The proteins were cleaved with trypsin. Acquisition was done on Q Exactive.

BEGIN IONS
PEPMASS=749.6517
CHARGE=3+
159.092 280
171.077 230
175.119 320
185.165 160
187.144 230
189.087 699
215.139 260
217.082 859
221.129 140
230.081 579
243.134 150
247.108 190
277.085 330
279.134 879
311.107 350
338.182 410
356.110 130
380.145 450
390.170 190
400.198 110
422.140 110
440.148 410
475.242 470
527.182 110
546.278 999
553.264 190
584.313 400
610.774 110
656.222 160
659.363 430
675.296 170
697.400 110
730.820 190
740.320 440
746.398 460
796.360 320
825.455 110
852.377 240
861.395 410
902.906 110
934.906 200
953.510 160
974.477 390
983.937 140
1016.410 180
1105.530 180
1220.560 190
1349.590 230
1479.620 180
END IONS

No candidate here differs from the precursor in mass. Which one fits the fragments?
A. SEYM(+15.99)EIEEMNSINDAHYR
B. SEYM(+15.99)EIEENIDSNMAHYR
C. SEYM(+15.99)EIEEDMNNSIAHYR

Answer: C (SEYM(+15.99)EIEEDMNNSIAHYR). For the b and y ions, the match counts are 13 for A, 13 for B and 18 for C.

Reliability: firm
Assignments: 175.119 [y1]; 189.087 [a2]; 215.139 [internal-EI-CO]; 217.082 [b2]; 243.134 [internal-EI]; 277.085 [internal-M(+15.99)E]; 311.107 [internal-YM(+15.99)]; 338.182 [y2]; 380.145 [b3]; 390.170 [internal-M(+15.99)EI]; 422.140 [internal-EYM(+15.99)-H2O]; 440.148 [internal-EYM(+15.99)]; 475.242 [y3]; 527.182 [b4]; 546.278 [y4]; 553.264 [y9 2+]; 610.774 [y10 2+]; 656.222 [b5]; 659.363 [y5]; 675.296 [y11 2+]; 730.820 [y12-H2O 2+]; 746.398 [y6]; 796.360 [y13 2+]; 852.377 [y14-NH3 2+]; 974.477 [y8]; 1105.530 [y9]; 1220.560 [y10]; 1349.590 [y11]